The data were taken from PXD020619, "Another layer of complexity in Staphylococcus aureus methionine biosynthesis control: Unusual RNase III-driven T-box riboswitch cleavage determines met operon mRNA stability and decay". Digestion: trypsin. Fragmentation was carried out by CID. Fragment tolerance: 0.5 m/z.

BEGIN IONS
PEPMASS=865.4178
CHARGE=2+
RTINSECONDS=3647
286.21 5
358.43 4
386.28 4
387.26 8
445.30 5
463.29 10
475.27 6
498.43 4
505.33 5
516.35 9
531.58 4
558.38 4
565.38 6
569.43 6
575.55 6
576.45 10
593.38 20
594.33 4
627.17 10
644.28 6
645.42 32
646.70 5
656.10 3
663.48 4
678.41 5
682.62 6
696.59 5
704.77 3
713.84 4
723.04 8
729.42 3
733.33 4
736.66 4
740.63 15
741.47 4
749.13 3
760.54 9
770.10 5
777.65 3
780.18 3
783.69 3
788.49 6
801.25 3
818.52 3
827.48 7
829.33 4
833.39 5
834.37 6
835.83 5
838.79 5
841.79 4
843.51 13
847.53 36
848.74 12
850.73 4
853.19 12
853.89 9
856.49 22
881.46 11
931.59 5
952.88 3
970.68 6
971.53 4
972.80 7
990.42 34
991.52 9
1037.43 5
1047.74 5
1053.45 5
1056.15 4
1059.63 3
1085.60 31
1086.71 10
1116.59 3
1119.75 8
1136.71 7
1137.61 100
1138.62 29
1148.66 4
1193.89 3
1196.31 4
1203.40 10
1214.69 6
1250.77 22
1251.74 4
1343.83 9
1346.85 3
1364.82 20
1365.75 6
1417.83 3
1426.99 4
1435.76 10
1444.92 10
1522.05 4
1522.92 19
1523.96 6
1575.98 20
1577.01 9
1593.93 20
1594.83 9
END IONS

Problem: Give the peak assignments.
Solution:
286.21,y2+
387.26,y3+
516.35,y4+
645.42,y5+
760.54,y6+
990.42,y8+
1137.61,y9+
1250.77,y10+
1364.82,y11+
1435.76,y12+
1522.92,y13+
1593.93,y14+
593.38,b6+
740.63,b7+
970.68,b9+
1085.60,b10+
1214.69,b11+
1343.83,b12+
1444.92,b13+
1575.98,b14+
498.43,y4-H2O+
843.51,y7-H2O+
1119.75,y9-H2O+
1346.85,y11-H2O+
1417.83,y12-H2O+
463.29,b5-NH3+
575.55,b6-H2O+
576.45,b6-NH3+
1426.99,b13-H2O+
856.49,prec-H2O++
594.33,b6+ isotope
741.47,b7+ isotope
971.53,b9+ isotope
991.52,y8+ isotope
1086.71,b10+ isotope
1138.62,y9+ isotope
1251.74,y10+ isotope
1365.75,y11+ isotope
1523.96,y13+ isotope
1577.01,b14+ isotope
1594.83,y14+ isotope

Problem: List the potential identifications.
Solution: K[Label:13C(6)15N(2)]ASANIFETDEETMK[Label:13C(6)15N(2)] [0.99]

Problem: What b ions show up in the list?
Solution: b6, b7, b9, b10, b11, b12, b13 and b14.